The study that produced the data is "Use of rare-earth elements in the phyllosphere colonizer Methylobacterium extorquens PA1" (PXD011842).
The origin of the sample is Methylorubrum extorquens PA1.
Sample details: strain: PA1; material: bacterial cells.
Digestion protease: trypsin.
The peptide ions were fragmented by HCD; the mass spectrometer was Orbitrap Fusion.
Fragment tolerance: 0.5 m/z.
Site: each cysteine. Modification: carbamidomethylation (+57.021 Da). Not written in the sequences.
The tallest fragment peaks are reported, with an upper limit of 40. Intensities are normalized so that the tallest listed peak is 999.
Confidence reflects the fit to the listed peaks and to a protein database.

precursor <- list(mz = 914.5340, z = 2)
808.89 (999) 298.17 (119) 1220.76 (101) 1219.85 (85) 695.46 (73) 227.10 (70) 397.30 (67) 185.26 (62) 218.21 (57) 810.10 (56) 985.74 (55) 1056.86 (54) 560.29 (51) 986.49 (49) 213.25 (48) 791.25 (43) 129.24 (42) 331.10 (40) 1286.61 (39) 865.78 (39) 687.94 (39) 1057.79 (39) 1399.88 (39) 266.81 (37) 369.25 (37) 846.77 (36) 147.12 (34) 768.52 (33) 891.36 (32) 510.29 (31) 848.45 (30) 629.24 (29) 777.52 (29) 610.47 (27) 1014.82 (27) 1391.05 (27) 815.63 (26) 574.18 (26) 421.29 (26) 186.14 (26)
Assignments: 147.12: y1 | 218.21: y2 | 815.63: y7 | 985.74: y9 | 1056.86: y10 | 1219.85: y11 | 610.47: y11++ | 695.46: y13++ | 808.89: y15++ | 213.25: b2 | 510.29: b5 | 129.24: y1-H2O | 421.29: b4-H2O | 185.26: a2 | 1057.79: y10 13C
Rank 1: IVPEAVYAGIKDQIIAK
Conf.: 99%
Modifications: none | Precursor error: +1.6 ppm | Share of listed intensity explained: 60% | Precursor neutral mass: 1827.053 Da | Residues whose order the peaks leave open: I1-V2, P3-E4, G9-I10, K11-I15